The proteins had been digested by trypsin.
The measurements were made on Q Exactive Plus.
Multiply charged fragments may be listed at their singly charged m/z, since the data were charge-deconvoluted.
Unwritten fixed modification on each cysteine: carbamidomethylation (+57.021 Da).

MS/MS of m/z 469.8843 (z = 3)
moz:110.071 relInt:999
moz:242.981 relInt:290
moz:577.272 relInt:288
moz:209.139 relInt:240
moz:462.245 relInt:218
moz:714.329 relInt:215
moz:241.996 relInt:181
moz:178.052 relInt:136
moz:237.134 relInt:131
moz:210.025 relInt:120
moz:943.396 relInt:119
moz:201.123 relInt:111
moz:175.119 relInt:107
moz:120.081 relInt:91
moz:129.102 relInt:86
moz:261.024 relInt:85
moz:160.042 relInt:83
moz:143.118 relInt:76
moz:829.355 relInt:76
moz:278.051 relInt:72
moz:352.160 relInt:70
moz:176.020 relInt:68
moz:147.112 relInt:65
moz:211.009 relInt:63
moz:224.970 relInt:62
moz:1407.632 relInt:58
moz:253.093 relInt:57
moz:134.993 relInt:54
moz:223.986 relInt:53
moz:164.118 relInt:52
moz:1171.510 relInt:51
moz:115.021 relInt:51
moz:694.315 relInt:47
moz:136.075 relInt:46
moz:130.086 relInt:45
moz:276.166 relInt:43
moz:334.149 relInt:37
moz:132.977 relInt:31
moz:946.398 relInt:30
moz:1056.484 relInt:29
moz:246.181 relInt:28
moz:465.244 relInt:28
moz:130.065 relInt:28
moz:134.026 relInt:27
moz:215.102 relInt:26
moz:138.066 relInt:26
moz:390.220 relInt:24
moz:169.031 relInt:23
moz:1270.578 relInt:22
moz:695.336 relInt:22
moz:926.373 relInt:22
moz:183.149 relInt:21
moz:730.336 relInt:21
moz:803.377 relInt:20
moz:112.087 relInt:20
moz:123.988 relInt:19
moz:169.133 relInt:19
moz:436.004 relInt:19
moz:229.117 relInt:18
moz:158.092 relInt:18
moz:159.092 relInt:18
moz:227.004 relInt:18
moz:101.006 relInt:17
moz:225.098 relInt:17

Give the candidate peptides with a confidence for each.
HVDINDHDWTR - very strong

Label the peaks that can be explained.
* 110.07 = immonium H
* 112.09 = immonium R-NH3
* 158.09 = y1-NH3
* 159.09 = immonium W
* 175.12 = y1
* 201.12 = internal-DI-CO
* 209.14 = a2
* 215.10 = internal-VD
* 225.10 = internal-DH-CO
* 229.12 = internal-DI
* 237.13 = b2
* 253.09 = internal-DH
* 276.17 = y2
* 334.15 = b3-H2O
* 352.16 = b3
* 462.25 = y3
* 465.24 = b4
* 577.27 = y4
* 694.32 = b6
* 714.33 = y5
* 829.36 = y6
* 926.37 = y7-NH3
* 943.40 = y7
* 946.40 = b8
* 1056.48 = y8
* 1171.51 = y9
* 1270.58 = y10
* 1407.63 = precursor